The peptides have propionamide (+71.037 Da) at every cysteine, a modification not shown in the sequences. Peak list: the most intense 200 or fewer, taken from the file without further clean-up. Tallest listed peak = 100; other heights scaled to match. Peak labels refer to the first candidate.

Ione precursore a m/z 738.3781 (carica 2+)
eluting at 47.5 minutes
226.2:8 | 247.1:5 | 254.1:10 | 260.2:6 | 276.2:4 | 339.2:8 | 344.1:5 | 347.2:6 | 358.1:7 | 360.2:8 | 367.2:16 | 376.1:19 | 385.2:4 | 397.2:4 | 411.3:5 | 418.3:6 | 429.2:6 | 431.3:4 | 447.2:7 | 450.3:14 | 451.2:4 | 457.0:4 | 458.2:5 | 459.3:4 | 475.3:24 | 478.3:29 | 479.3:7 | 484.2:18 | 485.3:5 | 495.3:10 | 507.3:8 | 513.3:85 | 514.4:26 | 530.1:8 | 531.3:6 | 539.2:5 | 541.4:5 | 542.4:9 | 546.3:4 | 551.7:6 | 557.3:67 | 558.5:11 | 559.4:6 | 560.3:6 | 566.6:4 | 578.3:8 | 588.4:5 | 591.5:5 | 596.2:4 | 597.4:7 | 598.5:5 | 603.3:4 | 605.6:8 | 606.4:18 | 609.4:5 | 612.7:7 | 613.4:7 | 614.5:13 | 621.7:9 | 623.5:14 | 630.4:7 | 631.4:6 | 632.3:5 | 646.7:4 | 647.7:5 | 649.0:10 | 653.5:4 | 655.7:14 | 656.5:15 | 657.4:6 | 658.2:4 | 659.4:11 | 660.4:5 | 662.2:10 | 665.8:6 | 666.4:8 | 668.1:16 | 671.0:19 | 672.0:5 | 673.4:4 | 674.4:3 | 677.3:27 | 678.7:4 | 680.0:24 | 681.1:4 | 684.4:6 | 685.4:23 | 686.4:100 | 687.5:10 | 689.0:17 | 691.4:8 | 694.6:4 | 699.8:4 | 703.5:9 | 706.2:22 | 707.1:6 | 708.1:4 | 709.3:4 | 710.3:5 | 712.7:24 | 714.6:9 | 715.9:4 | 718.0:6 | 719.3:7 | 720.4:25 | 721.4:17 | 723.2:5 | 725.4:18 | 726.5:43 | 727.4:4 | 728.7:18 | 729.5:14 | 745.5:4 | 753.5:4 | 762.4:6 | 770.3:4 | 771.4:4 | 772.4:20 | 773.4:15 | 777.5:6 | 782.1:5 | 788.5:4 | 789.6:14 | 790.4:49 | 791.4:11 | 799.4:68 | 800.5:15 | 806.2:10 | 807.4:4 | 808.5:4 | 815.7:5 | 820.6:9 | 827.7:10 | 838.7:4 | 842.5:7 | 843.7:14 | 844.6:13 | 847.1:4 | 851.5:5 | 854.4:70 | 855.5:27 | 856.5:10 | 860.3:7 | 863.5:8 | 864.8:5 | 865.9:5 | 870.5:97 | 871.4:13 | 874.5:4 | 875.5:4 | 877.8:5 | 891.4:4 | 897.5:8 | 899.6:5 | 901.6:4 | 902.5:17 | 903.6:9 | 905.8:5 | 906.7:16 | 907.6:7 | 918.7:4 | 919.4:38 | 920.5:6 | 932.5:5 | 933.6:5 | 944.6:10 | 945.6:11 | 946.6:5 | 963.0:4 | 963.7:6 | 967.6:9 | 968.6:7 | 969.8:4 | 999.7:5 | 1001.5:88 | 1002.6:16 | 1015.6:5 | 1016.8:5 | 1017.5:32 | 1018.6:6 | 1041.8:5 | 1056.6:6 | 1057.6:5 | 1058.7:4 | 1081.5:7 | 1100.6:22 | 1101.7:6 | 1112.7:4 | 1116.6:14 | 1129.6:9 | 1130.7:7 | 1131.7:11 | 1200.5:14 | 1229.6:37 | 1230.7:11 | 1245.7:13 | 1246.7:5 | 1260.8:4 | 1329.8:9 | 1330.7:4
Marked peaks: y2+ (276.2) | y3+ (347.2) | y5+ (557.3) | y6+ (686.4) | y7+ (799.4) | y8+ (870.5) | y9+ (1001.5) | y10+ (1100.6) | y11+ (1229.6) | y12++ (689.0) | b2+ (247.1) | b3+ (376.1) | b4+ (475.3) | b6+ (677.3) | b7+ (790.4) | b8+ (919.4) | b10+ (1129.6) | b11+ (1200.5) | b3-H2O+ (358.1) | b7-H2O+ (772.4) | a4+ (447.2) | b5+ or y11-H2O++ (606.4) | y6+ iso1 (687.5) | b7+ iso1 (791.4) | y7+ iso1 (800.5) | y8+ iso1 (871.4) | b8+ iso1 (920.5) | y9+ iso1 (1002.6) | y10+ iso1 (1101.7) | b10+ iso1 (1130.7) | y11+ iso1 (1230.7)
Likeliest peptide: VM(+15.99)EVMAIEPLAEK [fairly confident] / VMEVM(+15.99)AIEPLAEK [doubtful]
PTMs: oxidation on M2 | Molecular formula: C64H110N14O21S2 | Monoisotopic mass: 1474.7411 Da | Precursor error: +0.3 ppm | Bonds covered: 10 of 12 | Measured neutral mass: 1474.742 Da

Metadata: Conditions of this sample: run type: fraction series; organism: Methanosaeta and Candidatus Velamenicoccus archaeovorus (enrichment culture); material: cells; medium: methanogenic medium with limonene as carbon source; extract: 10 000 S pellet (10kS cells); fraction: gel slice 02. For digestion, trypsin was used. Run on LTQ Orbitrap Velos, fragmented with CID. Fragments were measured at unit resolution, so match them within 0.5 m/z.